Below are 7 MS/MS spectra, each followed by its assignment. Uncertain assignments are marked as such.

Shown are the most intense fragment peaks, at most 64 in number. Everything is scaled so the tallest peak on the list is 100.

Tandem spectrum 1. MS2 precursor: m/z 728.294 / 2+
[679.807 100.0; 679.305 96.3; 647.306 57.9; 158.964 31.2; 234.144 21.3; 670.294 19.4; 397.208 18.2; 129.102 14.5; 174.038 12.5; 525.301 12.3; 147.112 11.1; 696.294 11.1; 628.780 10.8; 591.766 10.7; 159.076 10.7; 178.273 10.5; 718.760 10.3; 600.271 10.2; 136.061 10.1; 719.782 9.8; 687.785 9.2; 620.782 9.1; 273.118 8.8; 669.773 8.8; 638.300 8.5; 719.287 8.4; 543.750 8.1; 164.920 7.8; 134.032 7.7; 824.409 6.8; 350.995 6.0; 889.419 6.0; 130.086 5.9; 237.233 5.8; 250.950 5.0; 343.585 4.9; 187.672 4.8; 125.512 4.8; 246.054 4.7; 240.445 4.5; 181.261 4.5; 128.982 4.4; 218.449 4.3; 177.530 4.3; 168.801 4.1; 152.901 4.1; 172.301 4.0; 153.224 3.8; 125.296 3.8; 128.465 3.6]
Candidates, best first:
1. TGNQS(+79.97)M(+15.99)TDKYSK, fair
2. TGNQSM(+15.99)T(+79.97)DKYSK, speculative
Peaks accounted for, taking the likeliest candidate:
[679.807 100.0 "precursor-H3PO4++ isotope"; 679.305 96.3 "precursor-H3PO4++"; 647.306 57.9 "none"; 158.964 31.2 "none"; 234.144 21.3 "y2"; 670.294 19.4 "none"; 397.208 18.2 "y3"; 129.102 14.5 "y1-H2O"; 174.038 12.5 "none"; 525.301 12.3 "y4"; 147.112 11.1 "y1"; 696.294 11.1 "precursor-CH4SO++"; 628.780 10.8 "y11-H3PO4++"; 591.766 10.7 "none"; 159.076 10.7 "b2"; 178.273 10.5 "none"; 718.760 10.3 "none"; 600.271 10.2 "y10-H3PO4++"; 136.061 10.1 "none"; 719.782 9.8 "precursor-NH3++"; 687.785 9.2 "none"; 620.782 9.1 "none"; 273.118 8.8 "b3"; 669.773 8.8 "none"; 638.300 8.5 "none"; 719.287 8.4 "precursor-H2O++"; 543.750 8.1 "none"; 164.920 7.8 "none"; 134.032 7.7 "none"; 824.409 6.8 "y7-CH4SO"; 350.995 6.0 "none"; 889.419 6.0 "none"; 130.086 5.9 "y1-NH3"; 237.233 5.8 "none"; 250.950 5.0 "none"; 343.585 4.9 "none"; 187.672 4.8 "none"; 125.512 4.8 "none"; 246.054 4.7 "none"; 240.445 4.5 "none"; 181.261 4.5 "none"; 128.982 4.4 "none"; 218.449 4.3 "none"; 177.530 4.3 "none"; 168.801 4.1 "none"; 152.901 4.1 "none"; 172.301 4.0 "none"; 153.224 3.8 "none"; 125.296 3.8 "none"; 128.465 3.6 "none"]

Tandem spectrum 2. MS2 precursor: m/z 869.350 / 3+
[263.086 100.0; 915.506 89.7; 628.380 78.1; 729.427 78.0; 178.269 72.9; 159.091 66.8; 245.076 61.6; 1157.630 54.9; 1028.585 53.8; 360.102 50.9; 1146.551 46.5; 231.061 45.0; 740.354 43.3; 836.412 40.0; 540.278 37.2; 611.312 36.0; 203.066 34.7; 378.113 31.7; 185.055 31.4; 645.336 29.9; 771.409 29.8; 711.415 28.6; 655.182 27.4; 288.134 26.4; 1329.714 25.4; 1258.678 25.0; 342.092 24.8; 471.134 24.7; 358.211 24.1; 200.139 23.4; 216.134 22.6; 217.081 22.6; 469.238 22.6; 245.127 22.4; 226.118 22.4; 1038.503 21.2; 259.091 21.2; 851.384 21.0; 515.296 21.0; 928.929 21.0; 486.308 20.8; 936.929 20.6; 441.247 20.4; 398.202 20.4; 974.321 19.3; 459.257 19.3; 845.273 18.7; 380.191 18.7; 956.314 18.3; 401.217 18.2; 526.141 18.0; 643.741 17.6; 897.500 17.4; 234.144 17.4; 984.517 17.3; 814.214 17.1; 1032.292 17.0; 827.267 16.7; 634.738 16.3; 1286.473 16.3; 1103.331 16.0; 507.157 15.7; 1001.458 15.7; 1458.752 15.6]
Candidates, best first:
1. AAKPFITWLETAES(+79.97)DDDEEDDE, firm
Peaks accounted for:
[263.086 100.0 "y2"; 915.506 89.7 "b8"; 628.380 78.1 "b6"; 729.427 78.0 "b7"; 178.269 72.9 "none"; 159.091 66.8 "imm. W"; 245.076 61.6 "y2-H2O"; 1157.630 54.9 "b10"; 1028.585 53.8 "b9"; 360.102 50.9 "y3-H2O"; 1146.551 46.5 "none"; 231.061 45.0 "internal-DD"; 740.354 43.3 "none"; 836.412 40.0 "none"; 540.278 37.2 "none"; 611.312 36.0 "none"; 203.066 34.7 "internal-DD-CO"; 378.113 31.7 "y3"; 185.055 31.4 "none"; 645.336 29.9 "internal-PFITW"; 771.409 29.8 "none"; 711.415 28.6 "b7-H2O"; 655.182 27.4 "none"; 288.134 26.4 "internal-TW"; 1329.714 25.4 "b12"; 1258.678 25.0 "b11"; 342.092 24.8 "none"; 471.134 24.7 "none"; 358.211 24.1 "internal-PFI"; 200.139 23.4 "internal-AK"; 216.134 22.6 "none"; 217.081 22.6 "none"; 469.238 22.6 "none"; 245.127 22.4 "internal-PF"; 226.118 22.4 "none"; 1038.503 21.2 "none"; 259.091 21.2 "internal-EE"; 851.384 21.0 "none"; 515.296 21.0 "b5"; 928.929 21.0 "none"; 486.308 20.8 "internal-KPFI"; 936.929 20.6 "b17-H3PO4++"; 441.247 20.4 "none"; 398.202 20.4 "none"; 974.321 19.3 "none"; 459.257 19.3 "internal-PFIT"; 845.273 18.7 "none"; 380.191 18.7 "none"; 956.314 18.3 "none"; 401.217 18.2 "internal-ITW"; 526.141 18.0 "none"; 643.741 17.6 "none"; 897.500 17.4 "b8-H2O"; 234.144 17.4 "none"; 984.517 17.3 "none"; 814.214 17.1 "none"; 1032.292 17.0 "none"; 827.267 16.7 "none"; 634.738 16.3 "none"; 1286.473 16.3 "none"; 1103.331 16.0 "none"; 507.157 15.7 "y4"; 1001.458 15.7 "b18-H3PO4++"; 1458.752 15.6 "b13"]

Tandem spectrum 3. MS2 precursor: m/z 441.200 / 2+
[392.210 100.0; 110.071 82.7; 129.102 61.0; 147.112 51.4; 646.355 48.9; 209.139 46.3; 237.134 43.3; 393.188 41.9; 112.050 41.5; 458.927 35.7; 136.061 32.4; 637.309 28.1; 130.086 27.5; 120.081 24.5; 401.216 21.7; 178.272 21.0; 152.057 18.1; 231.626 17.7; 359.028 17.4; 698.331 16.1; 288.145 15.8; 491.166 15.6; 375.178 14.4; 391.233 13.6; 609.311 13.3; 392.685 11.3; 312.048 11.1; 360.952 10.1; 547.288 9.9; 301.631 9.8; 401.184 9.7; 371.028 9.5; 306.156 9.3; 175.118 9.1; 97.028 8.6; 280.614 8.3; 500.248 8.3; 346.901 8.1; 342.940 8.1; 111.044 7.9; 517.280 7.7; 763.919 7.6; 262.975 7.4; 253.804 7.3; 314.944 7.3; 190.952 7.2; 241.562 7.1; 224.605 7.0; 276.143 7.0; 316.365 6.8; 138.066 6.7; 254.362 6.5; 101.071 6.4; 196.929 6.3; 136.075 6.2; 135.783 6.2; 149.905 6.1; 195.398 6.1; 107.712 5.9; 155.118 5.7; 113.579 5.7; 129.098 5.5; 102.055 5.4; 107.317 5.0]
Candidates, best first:
1. HVSS(+79.97)PFK, fair
2. HVS(+79.97)SPFK, speculative
Peaks accounted for, taking the likeliest candidate:
[392.210 100.0 "precursor-H3PO4++"; 110.071 82.7 "imm. H"; 129.102 61.0 "y1-H2O"; 147.112 51.4 "y1"; 646.355 48.9 "y6-H3PO4"; 209.139 46.3 "a2"; 237.134 43.3 "b2"; 393.188 41.9 "b4-H3PO4"; 112.050 41.5 "none"; 458.927 35.7 "none"; 136.061 32.4 "none"; 637.309 28.1 "b6-H3PO4"; 130.086 27.5 "y1-NH3"; 120.081 24.5 "imm. F"; 401.216 21.7 "none"; 178.272 21.0 "none"; 152.057 18.1 "none"; 231.626 17.7 "none"; 359.028 17.4 "none"; 698.331 16.1 "none"; 288.145 15.8 "none"; 491.166 15.6 "b4"; 375.178 14.4 "none"; 391.233 13.6 "y3"; 609.311 13.3 "none"; 392.685 11.3 "none"; 312.048 11.1 "none"; 360.952 10.1 "none"; 547.288 9.9 "y5-H3PO4"; 301.631 9.8 "none"; 401.184 9.7 "none"; 371.028 9.5 "none"; 306.156 9.3 "b3-H2O"; 175.118 9.1 "none"; 97.028 8.6 "none"; 280.614 8.3 "none"; 500.248 8.3 "none"; 346.901 8.1 "none"; 342.940 8.1 "none"; 111.044 7.9 "none"; 517.280 7.7 "none"; 763.919 7.6 "none"; 262.975 7.4 "none"; 253.804 7.3 "none"; 314.944 7.3 "none"; 190.952 7.2 "none"; 241.562 7.1 "none"; 224.605 7.0 "none"; 276.143 7.0 "none"; 316.365 6.8 "none"; 138.066 6.7 "none"; 254.362 6.5 "none"; 101.071 6.4 "none"; 196.929 6.3 "none"; 136.075 6.2 "none"; 135.783 6.2 "none"; 149.905 6.1 "none"; 195.398 6.1 "none"; 107.712 5.9 "none"; 155.118 5.7 "none"; 113.579 5.7 "none"; 129.098 5.5 "none"; 102.055 5.4 "none"; 107.317 5.0 "none"]

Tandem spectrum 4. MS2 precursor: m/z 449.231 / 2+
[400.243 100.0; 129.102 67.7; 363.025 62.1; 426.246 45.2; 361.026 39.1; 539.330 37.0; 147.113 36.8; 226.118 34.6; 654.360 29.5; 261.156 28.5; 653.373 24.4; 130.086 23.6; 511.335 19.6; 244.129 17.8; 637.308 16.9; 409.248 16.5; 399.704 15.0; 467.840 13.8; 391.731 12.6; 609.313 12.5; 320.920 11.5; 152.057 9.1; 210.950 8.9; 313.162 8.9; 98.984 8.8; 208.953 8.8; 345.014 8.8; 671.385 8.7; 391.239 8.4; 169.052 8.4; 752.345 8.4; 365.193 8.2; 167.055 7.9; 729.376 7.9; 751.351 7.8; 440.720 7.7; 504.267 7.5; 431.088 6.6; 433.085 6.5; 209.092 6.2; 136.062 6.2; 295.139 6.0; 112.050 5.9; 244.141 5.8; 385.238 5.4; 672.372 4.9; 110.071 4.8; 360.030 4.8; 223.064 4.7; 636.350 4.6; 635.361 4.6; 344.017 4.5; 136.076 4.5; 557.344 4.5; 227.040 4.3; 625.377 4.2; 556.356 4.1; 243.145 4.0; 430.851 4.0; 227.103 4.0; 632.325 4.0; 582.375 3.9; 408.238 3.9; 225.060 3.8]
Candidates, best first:
1. RSS(+79.97)LLNK, good
2. RS(+79.97)SLLNK, speculative
Peaks accounted for, taking the likeliest candidate:
[400.243 100.0 "precursor-H3PO4++"; 129.102 67.7 "y1-H2O"; 363.025 62.1 "none"; 426.246 45.2 "b4-H3PO4"; 361.026 39.1 "none"; 539.330 37.0 "b5-H3PO4"; 147.113 36.8 "y1"; 226.118 34.6 "none"; 654.360 29.5 "none"; 261.156 28.5 "y2"; 653.373 24.4 "b6-H3PO4"; 130.086 23.6 "y1-NH3"; 511.335 19.6 "none"; 244.129 17.8 "y2-NH3"; 637.308 16.9 "b5"; 409.248 16.5 "none"; 399.704 15.0 "none"; 467.840 13.8 "none"; 391.731 12.6 "none"; 609.313 12.5 "a5"; 320.920 11.5 "none"; 152.057 9.1 "none"; 210.950 8.9 "none"; 313.162 8.9 "b3-H3PO4"; 98.984 8.8 "none"; 208.953 8.8 "none"; 345.014 8.8 "none"; 671.385 8.7 "none"; 391.239 8.4 "none"; 169.052 8.4 "none"; 752.345 8.4 "none"; 365.193 8.2 "none"; 167.055 7.9 "none"; 729.376 7.9 "none"; 751.351 7.8 "b6"; 440.720 7.7 "precursor-NH3++"; 504.267 7.5 "none"; 431.088 6.6 "none"; 433.085 6.5 "none"; 209.092 6.2 "none"; 136.062 6.2 "none"; 295.139 6.0 "none"; 112.050 5.9 "none"; 244.141 5.8 "b2"; 385.238 5.4 "none"; 672.372 4.9 "none"; 110.071 4.8 "none"; 360.030 4.8 "none"; 223.064 4.7 "none"; 636.350 4.6 "none"; 635.361 4.6 "none"; 344.017 4.5 "none"; 136.076 4.5 "none"; 557.344 4.5 "none"; 227.040 4.3 "none"; 625.377 4.2 "none"; 556.356 4.1 "none"; 243.145 4.0 "y2-H2O"; 430.851 4.0 "none"; 227.103 4.0 "none"; 632.325 4.0 "none"; 582.375 3.9 "none"; 408.238 3.9 "none"; 225.060 3.8 "none"]

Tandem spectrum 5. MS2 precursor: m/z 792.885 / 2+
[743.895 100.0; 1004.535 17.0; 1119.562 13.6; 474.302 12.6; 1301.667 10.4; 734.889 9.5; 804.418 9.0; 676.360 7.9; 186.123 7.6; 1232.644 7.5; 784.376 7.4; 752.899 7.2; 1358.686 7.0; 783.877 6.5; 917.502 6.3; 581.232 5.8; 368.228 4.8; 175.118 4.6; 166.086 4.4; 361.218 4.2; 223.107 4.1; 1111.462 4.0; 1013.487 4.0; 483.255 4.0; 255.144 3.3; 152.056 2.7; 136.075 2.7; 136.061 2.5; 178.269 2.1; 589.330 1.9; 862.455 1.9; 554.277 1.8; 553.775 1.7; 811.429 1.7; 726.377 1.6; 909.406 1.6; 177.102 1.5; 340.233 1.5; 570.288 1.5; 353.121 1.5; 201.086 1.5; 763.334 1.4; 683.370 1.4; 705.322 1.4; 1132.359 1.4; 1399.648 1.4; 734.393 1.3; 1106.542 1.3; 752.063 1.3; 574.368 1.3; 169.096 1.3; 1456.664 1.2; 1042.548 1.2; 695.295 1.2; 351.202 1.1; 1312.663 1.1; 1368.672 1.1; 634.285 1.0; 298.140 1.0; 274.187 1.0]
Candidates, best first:
1. KGS(+79.97)IDSLQSDISVR, firm
Peaks accounted for:
[743.895 100.0 "precursor-H3PO4++"; 1004.535 17.0 "y9"; 1119.562 13.6 "y10"; 474.302 12.6 "y4"; 1301.667 10.4 "y12-H3PO4"; 734.889 9.5 "none"; 804.418 9.0 "y7"; 676.360 7.9 "y6"; 186.123 7.6 "b2"; 1232.644 7.5 "y11"; 784.376 7.4 "precursor-NH3++"; 752.899 7.2 "none"; 1358.686 7.0 "y13-H3PO4"; 783.877 6.5 "precursor-H2O++"; 917.502 6.3 "y8"; 581.232 5.8 "b5"; 368.228 4.8 "b4-H3PO4"; 175.118 4.6 "y1"; 166.086 4.4 "none"; 361.218 4.2 "y3"; 223.107 4.1 "none"; 1111.462 4.0 "b10"; 1013.487 4.0 "b10-H3PO4"; 483.255 4.0 "b5-H3PO4"; 255.144 3.3 "b3-H3PO4"; 152.056 2.7 "none"; 136.075 2.7 "none"; 136.061 2.5 "none"; 178.269 2.1 "none"; 589.330 1.9 "y5"; 862.455 1.9 "none"; 554.277 1.8 "none"; 553.775 1.7 "none"; 811.429 1.7 "b8-H3PO4"; 726.377 1.6 "none"; 909.406 1.6 "b8"; 177.102 1.5 "none"; 340.233 1.5 "none"; 570.288 1.5 "b6-H3PO4"; 353.121 1.5 "b3"; 201.086 1.5 "none"; 763.334 1.4 "b7-H2O"; 683.370 1.4 "b7-H3PO4"; 705.322 1.4 "none"; 1132.359 1.4 "none"; 1399.648 1.4 "y12"; 734.393 1.3 "none"; 1106.542 1.3 "none"; 752.063 1.3 "none"; 574.368 1.3 "none"; 169.096 1.3 "b2-NH3"; 1456.664 1.2 "y13"; 1042.548 1.2 "none"; 695.295 1.2 "none"; 351.202 1.1 "none"; 1312.663 1.1 "b13-H3PO4"; 1368.672 1.1 "none"; 634.285 1.0 "none"; 298.140 1.0 "none"; 274.187 1.0 "y2"]

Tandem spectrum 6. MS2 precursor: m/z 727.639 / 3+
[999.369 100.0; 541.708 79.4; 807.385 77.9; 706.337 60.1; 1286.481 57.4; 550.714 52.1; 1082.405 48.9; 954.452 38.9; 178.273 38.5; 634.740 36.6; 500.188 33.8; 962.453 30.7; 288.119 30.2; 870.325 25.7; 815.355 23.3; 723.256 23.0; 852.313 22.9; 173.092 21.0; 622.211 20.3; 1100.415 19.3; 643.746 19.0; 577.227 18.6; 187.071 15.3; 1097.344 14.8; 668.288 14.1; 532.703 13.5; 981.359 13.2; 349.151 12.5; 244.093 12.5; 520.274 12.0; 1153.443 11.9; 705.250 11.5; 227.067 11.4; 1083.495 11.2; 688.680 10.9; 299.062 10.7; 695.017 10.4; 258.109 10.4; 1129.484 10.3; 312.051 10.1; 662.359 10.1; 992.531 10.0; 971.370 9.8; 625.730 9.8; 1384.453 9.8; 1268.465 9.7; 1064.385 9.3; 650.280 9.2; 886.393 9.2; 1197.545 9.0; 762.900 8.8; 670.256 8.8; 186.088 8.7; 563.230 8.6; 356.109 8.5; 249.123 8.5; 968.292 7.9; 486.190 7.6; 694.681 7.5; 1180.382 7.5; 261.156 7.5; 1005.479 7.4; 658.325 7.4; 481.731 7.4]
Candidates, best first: unknown

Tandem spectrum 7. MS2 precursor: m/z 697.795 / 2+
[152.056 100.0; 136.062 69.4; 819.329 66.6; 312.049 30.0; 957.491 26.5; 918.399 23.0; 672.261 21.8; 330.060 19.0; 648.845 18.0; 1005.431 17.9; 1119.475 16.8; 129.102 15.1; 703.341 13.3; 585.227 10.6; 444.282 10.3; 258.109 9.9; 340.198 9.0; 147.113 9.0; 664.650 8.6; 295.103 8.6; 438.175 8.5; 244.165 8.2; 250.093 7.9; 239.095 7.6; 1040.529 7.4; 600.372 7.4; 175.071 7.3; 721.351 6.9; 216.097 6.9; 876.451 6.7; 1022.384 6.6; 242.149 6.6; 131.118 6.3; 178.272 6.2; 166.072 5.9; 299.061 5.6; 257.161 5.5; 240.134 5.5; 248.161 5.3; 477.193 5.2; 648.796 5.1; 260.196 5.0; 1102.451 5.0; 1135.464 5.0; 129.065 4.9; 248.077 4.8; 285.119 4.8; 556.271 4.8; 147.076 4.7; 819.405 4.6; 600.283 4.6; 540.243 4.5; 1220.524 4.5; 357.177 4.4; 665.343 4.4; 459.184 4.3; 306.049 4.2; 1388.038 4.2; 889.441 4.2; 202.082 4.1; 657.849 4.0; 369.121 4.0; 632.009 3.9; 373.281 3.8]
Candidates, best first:
1. SSTNSVFSSSS(+79.97)PK, fair
2. SSTNSVFSSS(+79.97)SPK, speculative
3. SSTNSVFSS(+79.97)SSPK, speculative
Peaks accounted for, taking the likeliest candidate:
[152.056 100.0 "none"; 136.062 69.4 "none"; 819.329 66.6 "y7"; 312.049 30.0 "none"; 957.491 26.5 "none"; 918.399 23.0 "y8"; 672.261 21.8 "y6"; 330.060 19.0 "none"; 648.845 18.0 "none"; 1005.431 17.9 "y9"; 1119.475 16.8 "y10"; 129.102 15.1 "y1-H2O"; 703.341 13.3 "none"; 585.227 10.6 "y5"; 444.282 10.3 "none"; 258.109 9.9 "b3-H2O"; 340.198 9.0 "none"; 147.113 9.0 "y1"; 664.650 8.6 "none"; 295.103 8.6 "none"; 438.175 8.5 "none"; 244.165 8.2 "y2"; 250.093 7.9 "none"; 239.095 7.6 "none"; 1040.529 7.4 "none"; 600.372 7.4 "none"; 175.071 7.3 "b2"; 721.351 6.9 "y7-H3PO4"; 216.097 6.9 "none"; 876.451 6.7 "none"; 1022.384 6.6 "none"; 242.149 6.6 "none"; 131.118 6.3 "none"; 178.272 6.2 "none"; 166.072 5.9 "none"; 299.061 5.6 "none"; 257.161 5.5 "none"; 240.134 5.5 "none"; 248.161 5.3 "none"; 477.193 5.2 "b5"; 648.796 5.1 "none"; 260.196 5.0 "none"; 1102.451 5.0 "y10-NH3"; 1135.464 5.0 "none"; 129.065 4.9 "none"; 248.077 4.8 "none"; 285.119 4.8 "none"; 556.271 4.8 "none"; 147.076 4.7 "a2"; 819.405 4.6 "none"; 600.283 4.6 "none"; 540.243 4.5 "none"; 1220.524 4.5 "y11"; 357.177 4.4 "none"; 665.343 4.4 "none"; 459.184 4.3 "b5-H2O"; 306.049 4.2 "none"; 1388.038 4.2 "none"; 889.441 4.2 "none"; 202.082 4.1 "none"; 657.849 4.0 "none"; 369.121 4.0 "none"; 632.009 3.9 "none"; 373.281 3.8 "none"]

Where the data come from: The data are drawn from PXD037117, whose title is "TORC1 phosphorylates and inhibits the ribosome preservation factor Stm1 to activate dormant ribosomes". The study covers Saccharomyces cerevisiae and Homo sapiens. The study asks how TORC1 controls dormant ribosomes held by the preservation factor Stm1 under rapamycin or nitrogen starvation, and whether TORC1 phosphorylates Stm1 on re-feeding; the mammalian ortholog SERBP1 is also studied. Instrument = Orbitrap Fusion Lumos.